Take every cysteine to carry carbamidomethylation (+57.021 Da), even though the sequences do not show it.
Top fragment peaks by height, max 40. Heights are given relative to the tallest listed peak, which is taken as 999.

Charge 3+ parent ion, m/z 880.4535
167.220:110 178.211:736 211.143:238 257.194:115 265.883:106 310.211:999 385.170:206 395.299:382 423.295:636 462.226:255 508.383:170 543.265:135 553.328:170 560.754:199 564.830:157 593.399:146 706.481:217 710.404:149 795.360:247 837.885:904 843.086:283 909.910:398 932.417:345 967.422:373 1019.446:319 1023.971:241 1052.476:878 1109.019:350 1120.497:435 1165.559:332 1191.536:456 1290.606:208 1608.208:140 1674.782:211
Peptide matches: {"LPVLLGIDGSPASEVATSHAFDEASR": 0.90}
Modifications: none
Molecular formula: C115H183N31O40
Calculated mass: 2638.3239 Da
Precursor mass error: +5.6 ppm
Share of listed intensity explained: 78%
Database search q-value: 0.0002
Stretches of unproven order: L1-P2, G9-S10, P11-E14, A20-D22, E23-R26
Peak assignments:
* 211.143 = b2
* 310.211 = b3
* 385.170 = int(PASE)
* 395.299 = a4
* 423.295 = b4
* 462.226 = y4
* 560.754 = y10²⁺
* 593.399 = b6
* 706.481 = b7
* 795.360 = y7
* 837.885 = y16²⁺
* 909.910 = y18²⁺
* 932.417 = y8
* 967.422 = y19²⁺
* 1019.446 = y9
* 1023.971 = y20²⁺
* 1052.476 = y21²⁺
* 1109.019 = y22²⁺
* 1120.497 = y10
* 1165.559 = y23²⁺
* 1191.536 = y11
* 1290.606 = y12

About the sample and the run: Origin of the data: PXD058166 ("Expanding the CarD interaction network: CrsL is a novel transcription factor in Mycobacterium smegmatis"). The sample originates from Mycolicibacterium smegmatis. Digestion: trypsin. Instrument: Orbitrap Fusion Lumos; fragmentation: HCD.